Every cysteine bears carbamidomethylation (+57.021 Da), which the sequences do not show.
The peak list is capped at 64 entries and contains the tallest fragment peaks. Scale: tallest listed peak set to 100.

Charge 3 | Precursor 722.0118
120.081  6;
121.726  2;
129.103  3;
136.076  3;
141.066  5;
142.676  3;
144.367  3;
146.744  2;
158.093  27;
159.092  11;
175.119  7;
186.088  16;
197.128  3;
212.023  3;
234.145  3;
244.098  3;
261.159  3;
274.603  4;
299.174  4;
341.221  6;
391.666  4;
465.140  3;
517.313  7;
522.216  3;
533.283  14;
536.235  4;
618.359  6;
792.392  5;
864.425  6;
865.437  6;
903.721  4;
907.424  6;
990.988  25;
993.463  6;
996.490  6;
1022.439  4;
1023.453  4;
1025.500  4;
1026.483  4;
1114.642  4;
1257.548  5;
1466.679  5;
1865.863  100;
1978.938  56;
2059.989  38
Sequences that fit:
1. NAINERPLSFDDCVTWAR, 99%
Mods: only the fixed ones
Formula: C93H142N28O30S
Theoretical neutral mass: 2163.0167 Da
Precursor mass error: -1.5 ppm
Matched intensity: 59%
Bonds covered: 9 of 17
Neutral mass: 2163.014 Da
Order not shown by the fragments: N4-R6, P7-F10, C13-V14, T15-A17
Ions assigned: 1865.863 [y15], 1978.938 [y16], 158.093 [a2], 186.088 [b2], 533.283 [y4], 159.092 [immonium W], 175.119 [y1], 907.424 [y7], 120.081 [immonium F], 792.392 [y6], 1466.679 [y12], 299.174 [b3], 1022.439 [y8], 1025.500 [y17^2+]

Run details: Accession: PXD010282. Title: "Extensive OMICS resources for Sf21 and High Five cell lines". The study covers Spodoptera frugiperda and Trichoplusia ni. Conditions of this sample: strain: High Five; material: cells; extract: tryptic peptides, high pH reversed-phase prefractionated; method: MaxQuant Andromeda peak list, HCD FTMS. Proteins were cut into peptides with trypsin. Where isotope peaks gave a fragment's charge, it was converted to its singly charged m/z.